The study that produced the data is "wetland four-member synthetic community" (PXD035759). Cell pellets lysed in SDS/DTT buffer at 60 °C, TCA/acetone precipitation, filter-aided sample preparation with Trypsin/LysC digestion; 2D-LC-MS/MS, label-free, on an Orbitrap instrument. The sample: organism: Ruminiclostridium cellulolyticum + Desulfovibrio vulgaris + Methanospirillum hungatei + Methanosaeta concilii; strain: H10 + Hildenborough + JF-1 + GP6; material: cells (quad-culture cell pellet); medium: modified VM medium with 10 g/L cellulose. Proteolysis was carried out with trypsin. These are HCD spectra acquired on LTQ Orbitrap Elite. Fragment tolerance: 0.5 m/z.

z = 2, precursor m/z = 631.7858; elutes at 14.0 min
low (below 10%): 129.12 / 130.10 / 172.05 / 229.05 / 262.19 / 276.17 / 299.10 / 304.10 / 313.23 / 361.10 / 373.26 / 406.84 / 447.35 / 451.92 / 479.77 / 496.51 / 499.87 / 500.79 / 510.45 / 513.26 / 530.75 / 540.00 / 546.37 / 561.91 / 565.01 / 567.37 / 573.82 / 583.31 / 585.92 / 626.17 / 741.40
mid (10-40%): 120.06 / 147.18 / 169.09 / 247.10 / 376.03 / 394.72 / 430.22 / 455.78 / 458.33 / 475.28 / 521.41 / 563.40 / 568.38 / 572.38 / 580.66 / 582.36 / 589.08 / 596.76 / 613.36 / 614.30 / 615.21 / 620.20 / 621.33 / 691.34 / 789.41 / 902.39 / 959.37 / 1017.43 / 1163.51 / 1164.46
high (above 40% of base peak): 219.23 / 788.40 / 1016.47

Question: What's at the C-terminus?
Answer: Lysine, i.e. K.

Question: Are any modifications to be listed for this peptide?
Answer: No, there is none to report.

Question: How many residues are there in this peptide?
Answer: Residue count: 13.

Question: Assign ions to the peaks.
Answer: 147.18 y1 +K | 563.40 y5 | 620.20 y6 +G | 691.34 y7 +A | 788.40 y8 +P | 394.72 y8++ | 902.39 y9 +N | 451.92 y9++ | 959.37 y10 +G | 1016.47 y11 +G | 1163.51 y12 +F | 582.36 y12++ | 247.10 b2 +VF | 304.10 b3 +G | 361.10 b4 +G | 475.28 b5 +N | 572.38 b6 +P | 129.12 y1-H2O | 373.26 y3-H2O | 546.37 y5-NH3 | 499.87 y11-H2O++ | 229.05 b2-H2O | 458.33 b5-NH3 | 219.23 a2 | 447.35 a5 | 276.17 y2 or a3 | 120.06 imm(F) | 621.33 y6 isotope | 789.41 y8 isotope | 1017.43 y11 isotope | 1164.46 y12 isotope

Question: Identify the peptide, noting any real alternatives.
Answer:
* VFGGNPAGGDDEK [confident]

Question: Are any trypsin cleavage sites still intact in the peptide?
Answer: There are none.

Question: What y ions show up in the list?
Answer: y1, y5, y6, y7, y8, y9, y10, y11 and y12.

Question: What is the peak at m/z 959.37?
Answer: The ion observed at m/z 959.37 is y10. It represents the last 10 residues (GNPAGGDDEK), charge 1+.

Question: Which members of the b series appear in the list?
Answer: b2, b3, b4, b5 and b6.